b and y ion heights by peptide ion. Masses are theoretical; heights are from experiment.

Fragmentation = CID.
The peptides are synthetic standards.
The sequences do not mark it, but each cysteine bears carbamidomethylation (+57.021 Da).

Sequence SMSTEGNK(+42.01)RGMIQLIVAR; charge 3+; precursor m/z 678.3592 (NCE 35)
[219.080,3] [b2]
[246.156,2] [y2]
[306.112,2] [b3]
[345.224,5] [y3]
[350.229,2] [y6++]
[406.771,2] [y7++]
[407.159,2] [b4]
[458.309,13] [y4]
[472.292,2] [y8++]
[517.240,3] [b9++]
[536.202,4] [b5]
[545.751,3] [b10++]
[571.393,13] [y5]
[578.853,8] [y10++]
[593.224,17] [b6]
[611.271,7] [b11++]
[663.906,6] [y11++]
[667.813,9] [b12++]
[699.451,19] [y6]
[720.927,9] [y12++]
[731.842,8] [b13++]
[749.438,37] [y13++]
[788.385,15] [b14++]
[812.535,10] [y7]
[813.959,17] [y14++]
[844.927,8] [b15++]
[864.483,22] [y15++]
[877.372,6] [b8]
[894.461,5] [b16++]
[907.999,100] [y16++]
[929.979,3] [b17++]
[943.576,4] [y8]
[973.519,2] [y17++]
[1000.597,3] [y9]
[1221.535,1] [b11]
[1334.619,1] [b12]

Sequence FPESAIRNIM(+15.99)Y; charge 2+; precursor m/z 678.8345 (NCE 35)
[245.128,8] [b2]
[329.117,27] [y2]
[356.676,4] [y5++]
[374.171,13] [b3]
[401.216,2] [b7++]
[442.201,5] [y3]
[448.737,1] [y7++]
[458.238,5] [b8++]
[461.203,5] [b4]
[492.253,1] [y8++]
[514.780,37] [b9++]
[532.240,14] [b5]
[556.244,24] [y4]
[588.298,100] [b10++]
[605.300,46] [y10++]
[645.324,14] [b6]
[712.345,35] [y5]
[801.425,15] [b7]
[825.429,27] [y6]
[896.466,16] [y7]
[915.468,11] [b8]
[983.498,29] [y8]
[1028.552,51] [b9]
[1112.541,21] [y9]
[1175.588,6] [b10]
[1209.593,2] [y10]

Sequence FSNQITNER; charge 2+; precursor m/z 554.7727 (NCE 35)
[175.119,3] [y1]
[235.108,6] [b2]
[304.162,8] [y2]
[349.151,3] [b3]
[380.701,2] [y6++]
[418.204,21] [y3]
[437.723,27] [y7++]
[477.209,22] [b4]
[481.239,7] [y8++]
[519.252,100] [y4]
[590.293,25] [b5]
[632.336,57] [y5]
[691.341,5] [b6]
[760.395,20] [y6]
[805.384,3] [b7]
[874.438,22] [y7]
[934.427,2] [b8]
[961.470,6] [y8]

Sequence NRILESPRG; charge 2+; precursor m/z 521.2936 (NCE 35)
[208.616,2] [y4++]
[232.140,1] [y2]
[271.151,15] [b2]
[313.685,1] [b5++]
[329.193,7] [y3]
[357.201,4] [b6++]
[384.235,4] [b3]
[386.222,4] [y7++]
[405.727,4] [b7++]
[416.225,100] [y4]
[464.272,15] [y8++]
[483.778,30] [b8++]
[497.319,22] [b4]
[545.268,20] [y5]
[626.362,80] [b5]
[658.352,33] [y6]
[713.394,37] [b6]
[771.436,41] [y7]
[810.447,1] [b7]

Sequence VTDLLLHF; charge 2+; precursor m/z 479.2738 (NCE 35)
[166.086,13] [y1]
[201.123,30] [b2]
[303.145,16] [y2]
[316.150,9] [b3]
[379.216,3] [y6++]
[396.734,19] [b7++]
[416.229,31] [y3]
[429.234,20] [b4]
[429.740,5] [y7++]
[529.313,32] [y4]
[542.318,23] [b5]
[642.397,14] [y5]
[655.403,12] [b6]
[757.424,100] [y6]
[792.461,29] [b7]
[858.472,15] [y7]

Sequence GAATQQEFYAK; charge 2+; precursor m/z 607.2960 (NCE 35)
[200.103,9] [b3]
[218.150,30] [y2]
[301.151,18] [b4]
[381.213,61] [y3]
[393.195,4] [y6++]
[429.209,16] [b5]
[457.224,12] [y7++]
[507.748,77] [y8++]
[528.282,46] [y4]
[543.267,100] [y9++]
[557.268,14] [b6]
[578.785,21] [y10++]
[657.324,44] [y5]
[686.310,14] [b7]
[785.383,84] [y6]
[833.379,35] [b8]
[913.441,58] [y7]
[996.442,51] [b9]
[1014.489,37] [y8]
[1067.479,30] [b10]
[1085.526,9] [y9]

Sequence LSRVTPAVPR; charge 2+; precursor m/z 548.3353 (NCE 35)
[175.119,5] [y1]
[201.123,4] [b2]
[272.172,16] [y2]
[279.174,1] [b5++]
[357.224,8] [b3]
[371.240,1] [y3]
[412.753,1] [b8++]
[442.277,2] [y4]
[448.277,18] [y8++]
[456.293,3] [b4]
[491.793,4] [y9++]
[539.330,100] [y5]
[557.341,2] [b5]
[640.378,14] [y6]
[725.430,5] [b7]
[739.446,22] [y7]
[824.499,30] [b8]
[895.547,2] [y8]
[921.552,8] [b9]

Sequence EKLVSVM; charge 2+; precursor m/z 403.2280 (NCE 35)
[150.058,100] [y1]
[249.127,15] [y2]
[328.703,5] [b6++]
[336.159,91] [y3]
[338.707,4] [y6++]
[371.229,7] [b3]
[435.227,9] [y4]
[470.297,16] [b4]
[548.311,13] [y5]
[557.329,2] [b5]
[656.398,31] [b6]

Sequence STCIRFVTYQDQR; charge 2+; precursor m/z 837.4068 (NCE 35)
[303.178,50] [y2]
[546.263,2] [y4]
[618.303,5] [b5]
[663.352,1] [y10++]
[709.326,5] [y5]
[743.367,1] [y11++]
[765.371,2] [b6]
[810.374,11] [y6]
[864.440,4] [b7]
[909.442,4] [y7]
[965.487,3] [b8]
[1056.511,8] [y8]
[1128.551,3] [b9]
[1256.609,4] [b10]
[1371.636,100] [b11]
[1499.695,3] [b12]

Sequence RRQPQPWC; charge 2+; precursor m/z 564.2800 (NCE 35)
[179.048,8] [y1]
[313.210,8] [b2]
[333.693,14] [b5++]
[365.128,11] [y2]
[382.220,7] [b6++]
[441.268,12] [b3]
[462.181,100] [y3]
[475.259,47] [b7++]
[486.229,4] [y7++]
[538.321,3] [b4]
[590.239,3] [y4]
[666.379,15] [b5]
[687.292,19] [y5]
[763.432,1] [b6]
[815.350,3] [y6]
[971.452,5] [y7]

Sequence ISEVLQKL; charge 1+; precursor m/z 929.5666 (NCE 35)
[260.197,3] [y2]
[330.166,13] [b3]
[388.255,20] [y3]
[429.234,74] [b4]
[501.340,48] [y4]
[542.318,54] [b5]
[600.408,40] [y5]
[670.377,100] [b6]
[729.451,19] [y6]
[798.472,81] [b7]
[816.483,34] [y7]

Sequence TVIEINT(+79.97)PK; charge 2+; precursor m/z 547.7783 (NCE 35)
[201.123,32] [b2]
[244.166,4] [y2]
[270.115,2] [y4++]
[314.207,10] [b3]
[326.657,1] [y5++]
[391.178,12] [y6++]
[425.180,10] [y3]
[443.250,10] [b4]
[447.720,42] [y7++]
[497.254,6] [y8++]
[539.223,65] [y4]
[556.334,2] [b5]
[652.307,15] [y5]
[670.377,5] [b6]
[781.349,29] [y6]
[851.391,2] [b7]
[894.433,100] [y7]
[948.444,9] [b8]

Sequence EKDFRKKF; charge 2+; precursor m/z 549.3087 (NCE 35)
[258.145,4] [b2]
[294.181,11] [y2]
[338.674,2] [b5++]
[363.227,5] [y5++]
[373.172,7] [b3]
[402.722,6] [b6++]
[420.740,6] [y6++]
[422.276,5] [y3]
[466.769,100] [b7++]
[484.787,42] [y7++]
[520.240,4] [b4]
[578.377,2] [y4]
[676.341,6] [b5]
[725.446,20] [y5]
[804.436,16] [b6]
[840.473,20] [y6]